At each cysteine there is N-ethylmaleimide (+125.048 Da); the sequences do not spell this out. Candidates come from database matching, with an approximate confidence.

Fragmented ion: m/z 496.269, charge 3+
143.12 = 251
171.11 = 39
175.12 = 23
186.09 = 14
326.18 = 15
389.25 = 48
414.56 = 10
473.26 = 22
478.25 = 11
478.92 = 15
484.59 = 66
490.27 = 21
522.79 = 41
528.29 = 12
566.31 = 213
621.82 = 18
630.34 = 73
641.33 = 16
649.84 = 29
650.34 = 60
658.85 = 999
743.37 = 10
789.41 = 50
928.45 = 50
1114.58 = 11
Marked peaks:
658.85: y12++
143.12: a2
566.31: y10++
630.34: y11++
650.34: y12-NH3++
789.41: y7
389.25: y3
522.79: y9++
171.11: b2
649.84: y12-H2O++
175.12: y1
473.26: y8++
490.27: precursor-H2O+++
621.82: y11-NH3++
186.09: int(GQ)
1114.58: y10-NH3
Likeliest peptide: GIGQSVRPTSDLTR (confidence 99%)
Chemical formula: C61H107N21O22
Explained intensity: 90%
Bond coverage: 8 of 13
Precursor neutral mass: 1485.785 Da
Specificity: one end was not made by the enzyme
Residues whose order the peaks leave open: G1-I2, P8-D11, L12-T13

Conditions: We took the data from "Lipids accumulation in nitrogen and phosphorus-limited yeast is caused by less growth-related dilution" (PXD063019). Species in the dataset: Yarrowia lipolytica and Rhodotorula toruloides. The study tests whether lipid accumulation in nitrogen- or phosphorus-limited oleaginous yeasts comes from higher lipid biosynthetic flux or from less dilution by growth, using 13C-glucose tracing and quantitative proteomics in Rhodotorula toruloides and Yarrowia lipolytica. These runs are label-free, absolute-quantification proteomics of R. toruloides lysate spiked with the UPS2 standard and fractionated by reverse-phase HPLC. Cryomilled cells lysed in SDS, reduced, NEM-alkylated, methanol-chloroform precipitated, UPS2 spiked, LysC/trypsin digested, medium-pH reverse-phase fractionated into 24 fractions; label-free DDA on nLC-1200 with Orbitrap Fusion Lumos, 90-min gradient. Recorded for this sample: strain: IFO0880; material: cells; method: label-free data-dependent acquisition, Orbitrap Fusion Lumos. The protease here was trypsin. The spectra were recorded with HCD fragmentation.